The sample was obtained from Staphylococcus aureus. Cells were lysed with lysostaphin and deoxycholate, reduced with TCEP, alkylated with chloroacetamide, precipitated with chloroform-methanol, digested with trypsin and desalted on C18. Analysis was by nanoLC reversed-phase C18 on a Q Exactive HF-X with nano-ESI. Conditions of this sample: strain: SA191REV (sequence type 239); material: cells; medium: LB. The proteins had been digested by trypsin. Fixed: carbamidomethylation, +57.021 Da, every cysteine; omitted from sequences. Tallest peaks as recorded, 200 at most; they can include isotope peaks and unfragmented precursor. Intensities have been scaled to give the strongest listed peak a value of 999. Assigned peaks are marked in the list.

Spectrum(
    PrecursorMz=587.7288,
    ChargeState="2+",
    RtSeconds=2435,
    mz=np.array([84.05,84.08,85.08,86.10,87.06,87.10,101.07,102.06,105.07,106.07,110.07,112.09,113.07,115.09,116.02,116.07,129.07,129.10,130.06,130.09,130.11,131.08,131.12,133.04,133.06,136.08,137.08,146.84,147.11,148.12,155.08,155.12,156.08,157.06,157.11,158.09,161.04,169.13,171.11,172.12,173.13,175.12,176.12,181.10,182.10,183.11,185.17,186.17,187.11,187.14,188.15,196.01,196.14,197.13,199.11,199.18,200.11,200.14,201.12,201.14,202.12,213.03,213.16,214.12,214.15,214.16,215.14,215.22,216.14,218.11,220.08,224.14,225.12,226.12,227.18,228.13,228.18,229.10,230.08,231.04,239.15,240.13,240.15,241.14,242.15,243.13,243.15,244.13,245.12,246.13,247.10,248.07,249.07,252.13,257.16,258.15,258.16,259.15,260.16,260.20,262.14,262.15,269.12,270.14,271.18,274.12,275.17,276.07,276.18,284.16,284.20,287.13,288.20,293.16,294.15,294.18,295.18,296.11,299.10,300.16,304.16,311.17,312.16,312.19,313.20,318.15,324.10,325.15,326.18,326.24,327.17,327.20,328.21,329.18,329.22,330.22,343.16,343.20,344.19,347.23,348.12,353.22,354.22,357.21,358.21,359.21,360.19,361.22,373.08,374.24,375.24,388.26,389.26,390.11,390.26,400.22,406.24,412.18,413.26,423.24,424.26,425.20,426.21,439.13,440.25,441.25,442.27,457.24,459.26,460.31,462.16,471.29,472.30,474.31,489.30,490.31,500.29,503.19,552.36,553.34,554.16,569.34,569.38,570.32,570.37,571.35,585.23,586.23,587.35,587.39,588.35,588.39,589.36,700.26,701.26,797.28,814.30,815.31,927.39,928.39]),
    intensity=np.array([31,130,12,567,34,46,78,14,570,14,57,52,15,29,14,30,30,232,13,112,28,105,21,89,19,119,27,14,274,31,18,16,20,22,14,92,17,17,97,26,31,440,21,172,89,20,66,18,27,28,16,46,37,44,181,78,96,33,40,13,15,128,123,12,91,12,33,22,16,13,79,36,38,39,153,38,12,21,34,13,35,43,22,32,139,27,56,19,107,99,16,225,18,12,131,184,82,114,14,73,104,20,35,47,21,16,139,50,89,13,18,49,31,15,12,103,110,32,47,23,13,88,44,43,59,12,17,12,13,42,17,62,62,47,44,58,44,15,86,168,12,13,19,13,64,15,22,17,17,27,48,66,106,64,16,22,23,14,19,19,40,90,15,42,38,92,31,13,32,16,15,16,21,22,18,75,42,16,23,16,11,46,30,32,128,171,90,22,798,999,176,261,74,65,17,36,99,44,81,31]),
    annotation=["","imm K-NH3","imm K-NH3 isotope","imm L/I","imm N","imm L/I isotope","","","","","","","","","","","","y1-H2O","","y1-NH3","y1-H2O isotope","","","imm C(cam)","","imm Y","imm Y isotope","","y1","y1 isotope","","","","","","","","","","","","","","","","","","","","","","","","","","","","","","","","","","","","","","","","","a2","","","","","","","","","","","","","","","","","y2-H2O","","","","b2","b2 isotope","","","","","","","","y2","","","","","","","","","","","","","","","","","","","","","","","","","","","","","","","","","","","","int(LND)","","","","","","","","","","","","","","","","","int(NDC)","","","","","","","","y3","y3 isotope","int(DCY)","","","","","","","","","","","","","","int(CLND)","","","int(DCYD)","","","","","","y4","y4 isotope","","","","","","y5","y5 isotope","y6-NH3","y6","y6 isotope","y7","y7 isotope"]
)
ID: SCLNDCYDK
Certainty: 99%
Modified residues: only the fixed ones; Formula: C46H71N13O19S2